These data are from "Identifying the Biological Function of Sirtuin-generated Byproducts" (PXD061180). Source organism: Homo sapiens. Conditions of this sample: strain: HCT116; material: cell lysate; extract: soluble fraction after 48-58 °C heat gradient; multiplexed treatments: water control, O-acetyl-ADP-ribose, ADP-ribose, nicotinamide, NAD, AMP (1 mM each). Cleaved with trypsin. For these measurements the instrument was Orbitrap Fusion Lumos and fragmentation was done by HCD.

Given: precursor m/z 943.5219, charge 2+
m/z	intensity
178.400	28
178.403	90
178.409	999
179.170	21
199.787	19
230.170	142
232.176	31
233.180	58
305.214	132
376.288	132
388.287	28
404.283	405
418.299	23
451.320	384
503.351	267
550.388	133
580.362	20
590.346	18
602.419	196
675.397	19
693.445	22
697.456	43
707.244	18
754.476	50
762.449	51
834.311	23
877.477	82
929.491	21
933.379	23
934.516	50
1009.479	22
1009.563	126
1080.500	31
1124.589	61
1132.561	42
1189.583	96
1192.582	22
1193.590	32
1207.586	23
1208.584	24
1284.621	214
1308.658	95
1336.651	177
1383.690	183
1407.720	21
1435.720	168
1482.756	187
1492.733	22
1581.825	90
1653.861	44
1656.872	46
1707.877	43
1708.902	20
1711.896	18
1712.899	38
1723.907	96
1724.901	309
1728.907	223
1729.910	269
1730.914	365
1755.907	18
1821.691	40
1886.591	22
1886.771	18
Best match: [+304.2071]-VVVC[+57.0215]DN[-17.0265]GTGFVK[+304.2071]
P(correct): 0.70
Competing matches: none of these (confidence 0.30)
What each peak is:
451.320: y1
550.388: y2
697.456: y3
754.476: y4
1009.563: y7
1124.589: y8
1284.621: y9
1383.690: y10
1482.756: y11
404.283: b1
503.351: b2
602.419: b3
762.449: b4
877.477: b5
1132.561: b8
1189.583: b9
1336.651: b10
1435.720: b11
376.288: a1
1308.658: a10
1407.720: a11
934.516: parent-H2O++
305.214: cleaved tag